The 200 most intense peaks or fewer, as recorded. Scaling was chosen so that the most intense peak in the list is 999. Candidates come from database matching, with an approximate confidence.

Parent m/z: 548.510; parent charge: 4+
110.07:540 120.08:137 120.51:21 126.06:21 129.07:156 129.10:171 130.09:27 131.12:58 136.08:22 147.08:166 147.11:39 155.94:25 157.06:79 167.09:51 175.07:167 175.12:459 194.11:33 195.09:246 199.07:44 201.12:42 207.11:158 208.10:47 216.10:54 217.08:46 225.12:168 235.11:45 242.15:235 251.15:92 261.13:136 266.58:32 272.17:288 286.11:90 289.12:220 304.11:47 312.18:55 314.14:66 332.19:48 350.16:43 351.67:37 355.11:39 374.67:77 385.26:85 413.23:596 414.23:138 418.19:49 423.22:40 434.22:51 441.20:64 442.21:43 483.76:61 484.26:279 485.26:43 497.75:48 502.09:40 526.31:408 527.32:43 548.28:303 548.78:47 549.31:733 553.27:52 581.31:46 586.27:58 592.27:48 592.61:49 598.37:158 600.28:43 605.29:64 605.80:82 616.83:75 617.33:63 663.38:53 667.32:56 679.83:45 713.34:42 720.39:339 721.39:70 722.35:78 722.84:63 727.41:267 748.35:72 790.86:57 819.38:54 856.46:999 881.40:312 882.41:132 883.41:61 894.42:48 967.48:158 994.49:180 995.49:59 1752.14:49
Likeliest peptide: SSELHGHSFSQ(+0.98)LC(+57.02)GHITHR
Estimated probability: 98%
PTMs: deamidation on Q11 and carbamidomethylation on C13 | Intensity explained: 45% | Bonds covered: 13 of 18 | Source protein: MTOR-associated protein MEAK7 (MEAK7, Q6P9B6) | Protein positions: 271-289 | Species: Homo sapiens | Neutral mass: 2190.011 Da
Ion assignments:
mz,ion
413.23,y3
110.07,Imm-H
175.12,y1
526.31,y4
720.39,y6
881.40,b16-NH3(2+)
195.09,int HG
175.07,b2
147.08,a2
207.11,y3(2+)
414.23,y3 13C
120.08,Imm-F
251.15,int LH
286.11,b3-H2O
605.80,y10(2+) 13C
157.06,b2-H2O
722.35,y12(2+)
374.67,b7(2+)
748.35,b7
721.39,y6 13C
605.29,y10(2+)
722.84,y12(2+) 13C
312.18,y2
819.38,y14(2+)
663.38,y5
553.27,y9-NH3(2+)
167.09,int HG-CO
592.61,y15(3+) 13C
418.19,b8(2+)
592.27,y15(3+)
332.19,y5(2+)
304.11,b3
217.08,int SE
235.11,int SF
199.07,int SE-H2O
527.32,y4 13C
713.34,y12-H2O(2+)

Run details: The material is from Homo sapiens. Fragment ions were generated by HCD.